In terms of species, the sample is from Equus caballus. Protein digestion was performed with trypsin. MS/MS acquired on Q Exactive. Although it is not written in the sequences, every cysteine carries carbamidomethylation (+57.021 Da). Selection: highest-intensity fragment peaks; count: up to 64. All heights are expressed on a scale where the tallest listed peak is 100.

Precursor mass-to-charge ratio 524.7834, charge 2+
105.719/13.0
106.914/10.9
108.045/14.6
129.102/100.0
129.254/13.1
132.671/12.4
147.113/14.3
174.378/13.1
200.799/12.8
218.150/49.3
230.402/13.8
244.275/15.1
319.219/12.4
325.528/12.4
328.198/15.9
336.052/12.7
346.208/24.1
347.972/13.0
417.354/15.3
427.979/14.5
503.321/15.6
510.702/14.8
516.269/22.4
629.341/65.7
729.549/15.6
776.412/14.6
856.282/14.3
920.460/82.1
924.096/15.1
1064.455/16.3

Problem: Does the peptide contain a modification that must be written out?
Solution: None to report.

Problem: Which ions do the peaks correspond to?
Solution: y1 = 147.113 | y2 = 218.150 | y3 = 346.208 | y5 = 629.341 | y6 = 776.412 | y8 = 920.460 | y1-H2O = 129.102 | y3-H2O = 328.198 | precursor-NH3²⁺ = 516.269

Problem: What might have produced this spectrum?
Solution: KGSFPWQAK [0.99]

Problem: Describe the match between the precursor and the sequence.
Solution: m/z (calc) = 524.7824; error = +2.0 ppm.

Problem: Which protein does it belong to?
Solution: Haptoglobin (LOC100067869, F6XWM5), residues 130 to 138.

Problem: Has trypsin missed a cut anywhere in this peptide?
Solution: The count is 1, after K1.